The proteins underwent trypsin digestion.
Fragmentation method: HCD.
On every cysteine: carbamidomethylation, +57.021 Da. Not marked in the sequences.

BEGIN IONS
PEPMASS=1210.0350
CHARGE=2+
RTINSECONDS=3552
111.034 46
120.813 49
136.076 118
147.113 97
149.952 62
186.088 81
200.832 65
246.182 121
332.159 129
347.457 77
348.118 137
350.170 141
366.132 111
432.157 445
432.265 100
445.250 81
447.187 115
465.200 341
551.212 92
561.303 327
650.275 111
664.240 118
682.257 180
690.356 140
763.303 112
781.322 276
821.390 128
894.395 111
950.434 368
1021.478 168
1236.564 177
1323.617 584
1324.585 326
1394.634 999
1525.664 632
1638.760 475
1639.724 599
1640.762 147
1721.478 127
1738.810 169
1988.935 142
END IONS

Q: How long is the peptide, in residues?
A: 21 residues in total.

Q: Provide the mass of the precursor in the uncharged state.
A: 2418.055 Da, which is the difference m/z − 1.00728 multiplied by 2.

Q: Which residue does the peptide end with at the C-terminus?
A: K = lysine.

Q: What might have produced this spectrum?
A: MGQDSYVLMASSQAEMEEWVK - very strong

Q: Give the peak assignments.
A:
  1394.63 y_12
  1525.66 y_13
  1323.62 y_11
  1638.76 y_14
  432.16 b_4
  950.43 y_7
  465.20 internal DSYV
  561.30 y_4
  781.32 b_7
  682.26 b_6
  1236.56 y_10
  1021.48 y_8
  350.17 internal SYV
  690.36 y_5
  348.12 internal DSY-H2O
  821.39 y_6
  246.18 y_2
  136.08 immonium Y
  664.24 b_6-H2O
  763.30 b_7-H2O
  366.13 internal DSY
  894.40 b_8
  432.27 y_3
  147.11 y_1
  186.09 internal GQ

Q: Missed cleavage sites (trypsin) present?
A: The peptide contains none.

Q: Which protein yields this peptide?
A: Rho GTPase-activating protein 25 (ARHGAP25, P42331), residues 124 to 144.

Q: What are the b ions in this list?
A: b4, b6, b7 and b8.

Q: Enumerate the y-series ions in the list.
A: y1, y2, y3, y4, y5, y6, y7, y8, y10, y11, y12, y13 and y14.